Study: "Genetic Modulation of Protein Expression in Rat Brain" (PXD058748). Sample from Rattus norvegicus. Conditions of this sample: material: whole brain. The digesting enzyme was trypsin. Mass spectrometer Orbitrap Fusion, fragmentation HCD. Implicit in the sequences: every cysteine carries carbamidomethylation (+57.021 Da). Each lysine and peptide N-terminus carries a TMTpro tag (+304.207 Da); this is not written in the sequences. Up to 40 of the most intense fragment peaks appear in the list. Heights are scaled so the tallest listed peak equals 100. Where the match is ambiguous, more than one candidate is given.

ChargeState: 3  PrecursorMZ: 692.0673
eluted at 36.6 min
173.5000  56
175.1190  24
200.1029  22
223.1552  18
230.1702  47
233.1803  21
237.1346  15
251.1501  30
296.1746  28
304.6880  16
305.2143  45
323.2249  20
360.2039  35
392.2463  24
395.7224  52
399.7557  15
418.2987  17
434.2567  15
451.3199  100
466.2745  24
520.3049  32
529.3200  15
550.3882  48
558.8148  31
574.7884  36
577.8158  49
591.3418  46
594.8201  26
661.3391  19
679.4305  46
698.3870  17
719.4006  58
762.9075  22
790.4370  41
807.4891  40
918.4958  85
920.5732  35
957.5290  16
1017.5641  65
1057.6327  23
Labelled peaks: {"y1 +K": 451.3199, "y2 +V": 550.3882, "y3 +E": 679.4305, "y4 +Q": 807.4891, "y5 +L": 920.5732, "y6 +H": 1057.6327, "y6^2": 529.3200, "b1 +S": 392.2463, "b2 +Q": 520.3049, "b3 +A": 591.3418, "b4 +Q": 719.4006, "b5 +A": 790.4370, "b6 +Q": 918.4958, "b7 +V": 1017.5641, "b8^2 +H": 577.8158, "b10^2 +LQ": 698.3870, "b11^2 +E": 762.9075, "internal QA": 200.1029, "internal HL-CO": 223.1552, "internal VH": 237.1346, "internal HL": 251.1501, "tag ion": 305.2143}
Best candidate: SQAQAQVHLQEVK
Probability: 0.99
Other possibilities: none
Calculated monoisotopic mass: 2073.1828 Da
Precursor mass error: -1.3 ppm
Backbone bonds with an ion: 12 of 12
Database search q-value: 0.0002
Organism: Rattus norvegicus
Neutral mass: 2073.180 Da